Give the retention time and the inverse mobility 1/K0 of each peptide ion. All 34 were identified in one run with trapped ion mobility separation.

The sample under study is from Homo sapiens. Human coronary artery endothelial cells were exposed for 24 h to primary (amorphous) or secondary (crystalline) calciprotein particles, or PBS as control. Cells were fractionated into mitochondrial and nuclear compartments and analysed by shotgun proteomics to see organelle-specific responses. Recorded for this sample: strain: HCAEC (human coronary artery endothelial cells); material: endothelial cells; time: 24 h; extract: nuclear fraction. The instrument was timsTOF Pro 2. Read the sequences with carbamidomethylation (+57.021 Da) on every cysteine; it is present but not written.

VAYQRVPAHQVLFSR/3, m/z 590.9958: 18.2 min, 1/K0 0.855
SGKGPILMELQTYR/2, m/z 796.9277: 28.7 min, 1/K0 1.030
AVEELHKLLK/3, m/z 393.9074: 15.5 min, 1/K0 0.692
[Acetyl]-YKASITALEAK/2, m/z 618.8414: 25.7 min, 1/K0 0.957
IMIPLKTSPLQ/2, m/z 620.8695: 36.8 min, 1/K0 0.946
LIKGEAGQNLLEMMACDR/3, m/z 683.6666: 36.6 min, 1/K0 0.880
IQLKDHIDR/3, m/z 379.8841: 9.6 min, 1/K0 0.723
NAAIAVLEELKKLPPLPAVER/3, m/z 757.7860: 48.2 min, 1/K0 0.928
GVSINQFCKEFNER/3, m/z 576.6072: 26.8 min, 1/K0 0.799
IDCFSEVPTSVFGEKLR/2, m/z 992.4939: 39.0 min, 1/K0 1.220
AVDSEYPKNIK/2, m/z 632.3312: 10.3 min, 1/K0 0.947
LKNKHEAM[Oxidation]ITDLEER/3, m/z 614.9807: 9.8 min, 1/K0 0.867
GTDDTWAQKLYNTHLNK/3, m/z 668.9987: 24.9 min, 1/K0 0.912
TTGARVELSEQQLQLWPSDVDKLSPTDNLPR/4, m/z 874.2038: 43.1 min, 1/K0 1.052
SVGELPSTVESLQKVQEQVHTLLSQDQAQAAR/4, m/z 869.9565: 47.4 min, 1/K0 1.048
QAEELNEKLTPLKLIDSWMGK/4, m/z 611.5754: 47.4 min, 1/K0 0.920
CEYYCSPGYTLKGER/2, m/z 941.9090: 17.5 min, 1/K0 1.104
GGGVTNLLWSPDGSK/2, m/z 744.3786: 34.9 min, 1/K0 0.987
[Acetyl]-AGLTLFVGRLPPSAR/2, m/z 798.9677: 47.1 min, 1/K0 1.104
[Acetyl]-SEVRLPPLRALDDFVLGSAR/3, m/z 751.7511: 50.8 min, 1/K0 0.914
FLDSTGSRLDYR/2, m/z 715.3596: 19.5 min, 1/K0 1.025
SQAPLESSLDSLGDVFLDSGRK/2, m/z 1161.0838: 47.1 min, 1/K0 1.295
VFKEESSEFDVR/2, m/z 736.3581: 17.4 min, 1/K0 1.043
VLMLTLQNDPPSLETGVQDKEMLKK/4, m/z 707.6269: 37.3 min, 1/K0 0.921
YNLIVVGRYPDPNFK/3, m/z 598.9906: 35.3 min, 1/K0 0.865
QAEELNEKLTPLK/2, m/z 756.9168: 19.3 min, 1/K0 1.054
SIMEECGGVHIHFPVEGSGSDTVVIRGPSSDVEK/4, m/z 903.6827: 36.0 min, 1/K0 1.089
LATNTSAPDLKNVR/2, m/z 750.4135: 15.0 min, 1/K0 1.039
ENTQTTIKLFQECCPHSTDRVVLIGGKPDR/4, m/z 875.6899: 28.5 min, 1/K0 1.056
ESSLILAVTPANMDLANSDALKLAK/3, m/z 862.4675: 47.1 min, 1/K0 0.994
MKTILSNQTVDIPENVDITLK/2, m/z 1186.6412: 41.8 min, 1/K0 1.282
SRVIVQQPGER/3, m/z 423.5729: 8.9 min, 1/K0 0.739
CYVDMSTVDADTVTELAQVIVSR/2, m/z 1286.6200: 52.4 min, 1/K0 1.352
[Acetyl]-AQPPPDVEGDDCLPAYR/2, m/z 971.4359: 33.3 min, 1/K0 1.142